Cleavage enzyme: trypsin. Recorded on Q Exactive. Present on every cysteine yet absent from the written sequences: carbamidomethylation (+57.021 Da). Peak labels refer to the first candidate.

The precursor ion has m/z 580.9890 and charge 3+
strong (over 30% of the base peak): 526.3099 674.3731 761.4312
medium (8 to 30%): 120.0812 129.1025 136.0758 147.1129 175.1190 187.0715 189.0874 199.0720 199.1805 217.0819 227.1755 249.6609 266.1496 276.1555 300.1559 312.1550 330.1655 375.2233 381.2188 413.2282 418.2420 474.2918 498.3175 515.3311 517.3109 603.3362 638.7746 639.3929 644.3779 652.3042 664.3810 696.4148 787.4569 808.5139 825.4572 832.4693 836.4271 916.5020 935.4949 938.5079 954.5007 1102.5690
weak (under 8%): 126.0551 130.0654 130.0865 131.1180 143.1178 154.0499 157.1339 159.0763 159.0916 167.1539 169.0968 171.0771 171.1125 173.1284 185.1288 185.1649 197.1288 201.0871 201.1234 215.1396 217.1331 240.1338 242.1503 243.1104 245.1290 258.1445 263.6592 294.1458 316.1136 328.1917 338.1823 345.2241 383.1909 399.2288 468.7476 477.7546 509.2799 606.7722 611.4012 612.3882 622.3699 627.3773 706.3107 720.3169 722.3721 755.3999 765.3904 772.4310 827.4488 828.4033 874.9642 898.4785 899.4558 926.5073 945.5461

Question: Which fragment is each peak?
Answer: 526.3099 = b4; 674.3731 = y6; 954.5007 = b8; 639.3929 = b5; 413.2282 = b3; 787.4569 = y7; 825.4572 = b7; 603.3362 = y5; 276.1555 = y2; 474.2918 = y4; 375.2233 = y3; 129.1025 = y1-18; 300.1559 = int IGE; 498.3175 = a4; 696.4148 = b6; 1102.5690 = y10; 916.5020 = y8; 147.1129 = y1; 258.1445 = y2-18; 316.1136 = int GEE; 611.4012 = a5; 130.0865 = y1-17; 926.5073 = a8; 263.6592 = b4(2+); 468.7476 = b8-18(2+); 622.3699 = b5-17; 509.2799 = b4-17; 477.7546 = b8(2+)

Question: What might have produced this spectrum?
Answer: QRQIIGEELAEVVEK
Confidence in the match: 99%